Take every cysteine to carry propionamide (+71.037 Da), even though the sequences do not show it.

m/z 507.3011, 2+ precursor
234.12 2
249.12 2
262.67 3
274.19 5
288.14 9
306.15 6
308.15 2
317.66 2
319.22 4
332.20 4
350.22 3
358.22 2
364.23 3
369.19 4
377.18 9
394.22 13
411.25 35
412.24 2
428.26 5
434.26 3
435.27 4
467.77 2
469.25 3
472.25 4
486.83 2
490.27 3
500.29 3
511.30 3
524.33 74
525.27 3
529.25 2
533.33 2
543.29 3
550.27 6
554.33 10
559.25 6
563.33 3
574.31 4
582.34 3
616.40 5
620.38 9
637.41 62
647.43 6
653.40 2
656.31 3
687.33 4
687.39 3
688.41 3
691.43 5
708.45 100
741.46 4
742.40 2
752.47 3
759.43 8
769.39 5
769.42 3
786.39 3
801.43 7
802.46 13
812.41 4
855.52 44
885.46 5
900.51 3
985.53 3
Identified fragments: TF internal at 249.12; y4++ at 262.67; y2 at 274.19; b3-H2O at 288.14; b3 at 306.15; y5++ at 319.22; FAI internal at 332.20; LHV internal at 350.22; ILH internal at 364.23; b4 at 377.18; y3-NH3 at 394.22; y3 at 411.25; y7++ at 428.26; AILH internal at 435.27; b5-H2O at 472.25; b5 at 490.27; y4 at 524.33; y5-NH3 at 620.38; y5 at 637.41; y6-NH3 at 691.43; y6 at 708.45; y7 at 855.52
ID: GTFAILHVR
Confidence in the match: 99%
Formula: C47H76N14O11
Monoisotopic mass: 1012.5818 Da
Error: +5.8 ppm
Matched intensity: 71%
Cleavages seen: 6 of 8
Observed mass: 1012.588 Da
Cleavage: one end was not made by the enzyme
Order taken from the database: G1-T2, V8-R9

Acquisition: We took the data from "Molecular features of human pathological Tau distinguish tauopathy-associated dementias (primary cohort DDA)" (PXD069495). This sample is of Homo sapiens origin. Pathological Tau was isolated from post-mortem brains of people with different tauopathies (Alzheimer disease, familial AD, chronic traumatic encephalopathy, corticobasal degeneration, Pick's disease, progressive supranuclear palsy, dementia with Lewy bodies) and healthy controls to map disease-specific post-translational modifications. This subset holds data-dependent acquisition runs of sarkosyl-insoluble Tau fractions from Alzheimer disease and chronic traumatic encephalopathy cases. Conditions of this sample: material: cerebral cortex; clinical group: chronic traumatic encephalopathy; extract: sarkosyl-insoluble fraction. Protease used: trypsin. Instrument used: timsTOF Pro.